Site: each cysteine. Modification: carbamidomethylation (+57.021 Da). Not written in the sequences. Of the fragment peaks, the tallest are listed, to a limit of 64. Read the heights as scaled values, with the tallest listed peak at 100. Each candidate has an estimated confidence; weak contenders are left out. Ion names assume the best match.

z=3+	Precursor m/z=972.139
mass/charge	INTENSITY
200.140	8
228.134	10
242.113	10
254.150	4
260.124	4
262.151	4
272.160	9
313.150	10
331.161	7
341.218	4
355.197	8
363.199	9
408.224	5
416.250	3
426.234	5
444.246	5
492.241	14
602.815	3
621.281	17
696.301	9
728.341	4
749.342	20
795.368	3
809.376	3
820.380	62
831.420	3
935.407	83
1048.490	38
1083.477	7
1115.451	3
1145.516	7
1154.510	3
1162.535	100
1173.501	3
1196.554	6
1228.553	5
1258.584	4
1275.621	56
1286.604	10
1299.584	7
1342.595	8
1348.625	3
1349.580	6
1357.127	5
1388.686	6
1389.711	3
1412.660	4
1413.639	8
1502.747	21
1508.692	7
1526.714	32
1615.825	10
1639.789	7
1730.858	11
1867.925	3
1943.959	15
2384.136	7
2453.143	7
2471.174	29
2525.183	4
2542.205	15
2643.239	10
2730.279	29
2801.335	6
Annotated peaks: 1162.54 y10+ | 935.41 y8+ | 820.38 y7+ | 1275.62 y11+ | 1048.49 y9+ | 1526.71 b15+ | 2471.17 y22+ | 2730.28 y25+ | 1502.75 y13+ | 749.34 y6+ | 621.28 y5+ | 2542.21 y23+ | 492.24 y4+ | 1730.86 y15+ | 242.11 int. AST-H2O | 228.13 int. IN | 1615.83 y14+ | 2643.24 y24+ | 272.16 b3+ | 363.20 y3+ | 200.14 int. IN-CO | 355.20 b4-H2O+ | 331.16 int. ASTA | 1299.58 b13+ | 1639.79 b16+ | 2453.14 y22-H2O+ | 1508.69 b15-H2O+ | 1145.52 y10-NH3+ | 2384.14 y21+ | 2801.34 y26+ | 1357.13 y25-NH3++ | 426.23 b5-H2O+ | 444.25 b5+ | 254.15 b3-H2O+ | 262.15 y2+ | 1412.66 b14+ | 341.22 int. INI | 2525.18 y23-NH3+ | 1258.58 y11-NH3+ | 260.12 int. AST | 1867.93 y16+ | 416.25 a5+ | 831.42 b9+
Top candidate: IASTASSNVSEHDINILNLDAQEETSR
Confidence in the match: 0.99
PTMs: none | Elemental formula: C119H196N36O49 | Calculated monoisotopic mass: 2913.3952 Da | Cleavages seen: 22 of 26 | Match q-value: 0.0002 | Order not shown by the fragments: S7-V9, S10-E11, S26-R27

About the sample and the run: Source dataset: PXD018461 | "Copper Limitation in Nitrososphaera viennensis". Source organism: Nitrososphaera viennensis EN76. Proteolysis was carried out with trypsin. The data come from Q Exactive Plus. Peaks come from MaxQuant's processed lists, in which most multiply charged fragments are given as 1+.